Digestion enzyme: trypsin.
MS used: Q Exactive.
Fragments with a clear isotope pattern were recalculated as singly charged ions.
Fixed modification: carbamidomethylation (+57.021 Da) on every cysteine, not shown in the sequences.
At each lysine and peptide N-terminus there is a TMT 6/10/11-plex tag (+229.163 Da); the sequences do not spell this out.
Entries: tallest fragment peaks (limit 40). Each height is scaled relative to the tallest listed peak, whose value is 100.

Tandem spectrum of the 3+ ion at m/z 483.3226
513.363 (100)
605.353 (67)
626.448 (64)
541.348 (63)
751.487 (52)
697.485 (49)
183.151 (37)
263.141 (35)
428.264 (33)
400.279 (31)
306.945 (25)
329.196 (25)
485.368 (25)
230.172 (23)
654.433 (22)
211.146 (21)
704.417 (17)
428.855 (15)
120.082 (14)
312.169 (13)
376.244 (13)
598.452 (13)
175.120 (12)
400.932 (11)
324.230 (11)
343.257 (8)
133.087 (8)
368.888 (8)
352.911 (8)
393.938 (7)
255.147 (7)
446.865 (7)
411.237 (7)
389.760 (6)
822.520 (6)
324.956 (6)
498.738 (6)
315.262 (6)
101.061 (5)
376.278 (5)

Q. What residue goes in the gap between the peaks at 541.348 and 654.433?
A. The two peaks differ by 113.085; this matches leucine or isoleucine (L/I), residue mass 113.084.

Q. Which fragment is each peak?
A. 175.120 (y1), 183.151 (PI-CO internal), 211.146 (PI internal), 230.172 (cleaved tag), 255.147 (y2-NH3), 312.169 (y3-NH3), 315.262 (a1), 324.230 (PIL internal), 329.196 (y3), 343.257 (b1), 376.244 (y7^2+), 400.279 (b2), 411.237 (y4-NH3), 428.264 (y4), 485.368 (a3), 513.363 (b3), 541.348 (y5), 598.452 (a4), 626.448 (b4), 654.433 (y6), 697.485 (b5), 751.487 (y7), 822.520 (y8)

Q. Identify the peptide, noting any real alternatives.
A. LGLIAPILVGPR (confidence 99%)

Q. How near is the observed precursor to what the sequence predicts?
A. Error -2.0 ppm vs. calculated m/z 483.3236.

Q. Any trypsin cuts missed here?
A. No missed sites.

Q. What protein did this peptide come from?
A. Phosphate acetyltransferase (pta1, Q0K0Q8), residues 43 to 54.

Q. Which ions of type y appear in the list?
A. y1, y3, y4, y5, y6, y7 and y8.